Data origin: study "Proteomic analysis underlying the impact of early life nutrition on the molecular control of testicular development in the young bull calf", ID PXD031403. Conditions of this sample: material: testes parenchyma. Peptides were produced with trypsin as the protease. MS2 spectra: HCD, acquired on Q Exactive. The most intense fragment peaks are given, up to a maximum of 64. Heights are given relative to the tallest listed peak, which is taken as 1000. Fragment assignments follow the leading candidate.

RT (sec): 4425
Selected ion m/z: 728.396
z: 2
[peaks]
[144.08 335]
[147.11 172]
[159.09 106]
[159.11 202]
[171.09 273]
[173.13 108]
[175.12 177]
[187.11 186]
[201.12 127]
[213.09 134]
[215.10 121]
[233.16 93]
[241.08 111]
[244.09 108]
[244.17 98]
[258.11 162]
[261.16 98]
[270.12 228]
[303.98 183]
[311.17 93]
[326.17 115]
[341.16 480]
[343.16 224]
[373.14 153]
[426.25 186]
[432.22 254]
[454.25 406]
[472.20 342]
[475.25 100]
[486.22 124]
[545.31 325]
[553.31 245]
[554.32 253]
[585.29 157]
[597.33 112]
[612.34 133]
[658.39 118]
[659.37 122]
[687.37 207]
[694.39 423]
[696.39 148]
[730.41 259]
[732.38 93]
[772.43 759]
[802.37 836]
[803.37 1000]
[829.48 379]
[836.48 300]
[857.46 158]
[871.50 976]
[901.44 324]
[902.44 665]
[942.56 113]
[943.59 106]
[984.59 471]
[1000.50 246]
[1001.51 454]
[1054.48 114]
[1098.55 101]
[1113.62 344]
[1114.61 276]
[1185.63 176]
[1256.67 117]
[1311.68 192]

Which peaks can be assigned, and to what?
175.12 y1 +R; 432.22 y3 +QE; 545.31 y4 +I; 658.39 y5 +I; 772.43 y6 +N; 871.50 y7 +V; 984.59 y8 +I; 1113.62 y9 +E; 215.10 b2 +VD; 343.16 b3 +Q; 472.20 b4 +E; 585.29 b5 +I; 612.34 y10-H2O^2; 187.11 a2; 373.14 internal-DQE; 486.22 internal-DQEI

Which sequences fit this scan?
{"VDQEIVNIIQER": 0.99}

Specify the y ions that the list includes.
y1, y3, y4, y5, y6, y7, y8 and y9.